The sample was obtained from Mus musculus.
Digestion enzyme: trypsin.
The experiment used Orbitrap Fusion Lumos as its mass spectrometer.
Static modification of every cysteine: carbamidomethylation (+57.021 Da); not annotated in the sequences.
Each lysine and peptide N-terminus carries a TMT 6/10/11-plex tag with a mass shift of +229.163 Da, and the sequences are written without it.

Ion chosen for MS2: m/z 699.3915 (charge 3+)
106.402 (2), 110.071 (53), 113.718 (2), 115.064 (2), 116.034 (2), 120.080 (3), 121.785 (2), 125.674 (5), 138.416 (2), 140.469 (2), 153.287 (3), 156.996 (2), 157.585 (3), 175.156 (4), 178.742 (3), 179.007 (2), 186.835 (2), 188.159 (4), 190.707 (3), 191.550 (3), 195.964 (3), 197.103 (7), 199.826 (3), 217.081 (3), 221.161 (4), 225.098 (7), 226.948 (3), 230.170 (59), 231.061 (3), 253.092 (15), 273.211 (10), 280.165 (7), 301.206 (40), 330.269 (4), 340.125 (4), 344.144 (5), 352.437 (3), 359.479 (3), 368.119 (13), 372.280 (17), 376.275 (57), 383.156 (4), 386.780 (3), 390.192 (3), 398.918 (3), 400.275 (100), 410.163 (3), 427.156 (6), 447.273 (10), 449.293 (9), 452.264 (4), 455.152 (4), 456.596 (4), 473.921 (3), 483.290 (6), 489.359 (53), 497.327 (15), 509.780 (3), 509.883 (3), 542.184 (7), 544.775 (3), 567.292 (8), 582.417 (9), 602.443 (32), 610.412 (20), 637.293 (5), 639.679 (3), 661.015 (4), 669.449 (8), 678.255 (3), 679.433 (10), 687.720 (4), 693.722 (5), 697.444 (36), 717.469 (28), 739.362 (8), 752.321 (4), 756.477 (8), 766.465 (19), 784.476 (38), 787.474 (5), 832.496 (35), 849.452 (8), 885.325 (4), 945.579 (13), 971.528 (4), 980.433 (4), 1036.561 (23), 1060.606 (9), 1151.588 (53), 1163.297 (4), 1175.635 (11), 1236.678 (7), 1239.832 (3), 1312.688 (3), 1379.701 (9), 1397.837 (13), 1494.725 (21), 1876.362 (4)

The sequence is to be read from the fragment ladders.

The precursor's neutral mass is 2095.153 Da, given m/z 699.3915 and charge 3+.

We read the y series from the C-terminus, starting from water plus a proton (19.018):
y1 376.275: +357.257 = K(+229.16)
y2 489.359: +113.084 = L/I
y3 602.443: +113.084 = L/I
y4 717.469: +115.026 = D
y5 832.496: +115.027 = D
y6 945.579: +113.083 = L/I
y7 1060.606: +115.027 = D
y8 1175.635: +115.029 = D
y9 1312.688: +137.053 = H
Interval from the last y ion to the full peptide (MH+): 783.47 = an unresolved gap

The b-ion series, read from the N-terminus, with a start of 1.007 (one proton):
b1 301.206: +300.199 = A with the terminal +229.16
b2 400.275: +99.069 = V
b3 497.327: +97.052 = P
b4 610.412: +113.085 = L/I
b5 697.444: +87.032 = S
b6 784.476: +87.032 = S
b8 1036.561: +252.085 = a gap that fits D + H (order open)
b9 1151.588: +115.027 = D
b11 1379.701: +228.113 = a gap that fits D + L/I, or E + V, or M + P (order open)
b12 1494.725: +115.024 = D
Delta mass, final b ion to full peptide (MH+ minus water): 583.42 = an unresolved gap

The peptide AVPLSSHDDLDDILK is the match, with a theoretical mass of 2095.157 Da. Telling L from I takes more than these masses.

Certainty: secure, 99%
Peaks accounted for:
110.071: immonium H
197.103: internal SH-CO
225.098: internal SH
230.170: tag ion
231.061: internal DD
253.092: internal HD
273.211: a1
301.206: b1
340.125: internal SHD
344.144: internal DDL
368.119: internal HDD
372.280: a2
376.275: y1
400.275: b2
427.156: internal SSHD
452.264: b7-H2O(2+)
455.152: internal SHDD
489.359: y2
497.327: b3
509.780: b8-H2O(2+)
567.292: b9-H2O(2+)
582.417: a4
602.443: y3
610.412: b4
637.293: internal PLSSHD
669.449: a5
679.433: b5-H2O
693.722: precursor-NH3(3+)
697.444: b5
717.469: y4
756.477: a6
766.465: b6-H2O
784.476: b6
832.496: y5
945.579: y6
1036.561: b8
1060.606: y7
1151.588: b9
1175.635: y8
1312.688: y9
1379.701: b11
1494.725: b12